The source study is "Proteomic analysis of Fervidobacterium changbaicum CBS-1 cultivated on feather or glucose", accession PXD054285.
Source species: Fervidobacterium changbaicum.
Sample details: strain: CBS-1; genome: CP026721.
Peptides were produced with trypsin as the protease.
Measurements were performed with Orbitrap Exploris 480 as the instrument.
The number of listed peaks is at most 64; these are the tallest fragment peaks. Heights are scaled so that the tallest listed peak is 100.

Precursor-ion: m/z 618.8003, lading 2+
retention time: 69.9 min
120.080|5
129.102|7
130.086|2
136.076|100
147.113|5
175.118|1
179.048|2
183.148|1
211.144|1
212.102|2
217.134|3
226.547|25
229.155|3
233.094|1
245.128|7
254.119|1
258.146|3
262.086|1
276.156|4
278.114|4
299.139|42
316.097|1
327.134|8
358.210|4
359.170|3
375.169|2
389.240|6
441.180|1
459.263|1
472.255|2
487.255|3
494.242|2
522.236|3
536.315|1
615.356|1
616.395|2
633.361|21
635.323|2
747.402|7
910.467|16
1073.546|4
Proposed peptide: YYYNPFIEK
Estimated probability: 99%
Close rivals: none in contention
Modifications: none
Calculated monoisotopic mass: 1235.5863 Da
Intensity explained: 84%
Protein: D-lysine 5,6-aminomutase subunit alpha (CBS1_00010, A0ABX5QUD7)
Organism: Fervidobacterium changbaicum
Precursor neutral mass: 1235.586 Da
Peak labels: 120.080 imm. F; 129.102 y1-H2O; 130.086 y1-NH3; 136.076 imm. Y; 147.113 y1; 212.102 int. NP; 217.134 int. PF-CO; 245.128 int. PF; 258.146 y2-H2O; 276.156 y2; 278.114 int. YN; 299.139 a2; 327.134 b2; 358.210 int. PFI; 359.170 int. NPF; 375.169 int. YNP; 389.240 y3; 441.180 int. YYN; 472.255 int. NPFI; 487.255 int. PFIE; 522.236 int. YNPF; 615.356 y5-H2O; 633.361 y5; 747.402 y6; 910.467 y7